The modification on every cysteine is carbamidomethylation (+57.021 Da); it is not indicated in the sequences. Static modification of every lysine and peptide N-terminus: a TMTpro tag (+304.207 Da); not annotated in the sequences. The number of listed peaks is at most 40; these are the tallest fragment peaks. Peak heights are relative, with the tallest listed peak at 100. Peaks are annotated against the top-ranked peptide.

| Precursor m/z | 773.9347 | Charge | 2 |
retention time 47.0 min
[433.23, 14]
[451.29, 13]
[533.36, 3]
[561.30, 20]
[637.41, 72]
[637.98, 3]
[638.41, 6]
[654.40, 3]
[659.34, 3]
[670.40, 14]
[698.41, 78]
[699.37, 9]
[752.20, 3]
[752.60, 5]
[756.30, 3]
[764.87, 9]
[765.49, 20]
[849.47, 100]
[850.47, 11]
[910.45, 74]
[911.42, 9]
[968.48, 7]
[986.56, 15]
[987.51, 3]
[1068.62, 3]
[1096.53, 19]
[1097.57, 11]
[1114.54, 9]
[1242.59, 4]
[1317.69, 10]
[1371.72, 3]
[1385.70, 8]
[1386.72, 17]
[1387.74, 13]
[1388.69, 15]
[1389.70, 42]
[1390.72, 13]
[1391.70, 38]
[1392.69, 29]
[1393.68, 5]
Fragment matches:
m/z 433.23: b1
m/z 451.29: y1
m/z 533.36: a2
m/z 561.30: b2
m/z 637.41: y2
m/z 670.40: a3
m/z 698.41: b3
m/z 699.37: b3 13C
m/z 752.60: y3
m/z 764.87: precursor-H2O(2+)
m/z 849.47: y4
m/z 850.47: y4 13C
m/z 910.45: b5
m/z 911.42: b5 13C
m/z 968.48: y5-H2O
m/z 986.56: y5
m/z 987.51: y5 13C
m/z 1068.62: a6
m/z 1096.53: b6
m/z 1114.54: y6
Best candidate: QQHPDWK, very strong
Mods: only the fixed ones | Formula: C58[13C]14H109N15[15N]4O18 | Precursor mass error: -0.0 ppm | Cleavages seen: 6 of 6

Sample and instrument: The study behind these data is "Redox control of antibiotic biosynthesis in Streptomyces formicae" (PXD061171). Sampled organism(s): Streptomyces formicae. Protease used: trypsin. How were the spectra acquired? On Orbitrap Eclipse, using CID. Expect fragment mass errors of up to 0.5 m/z.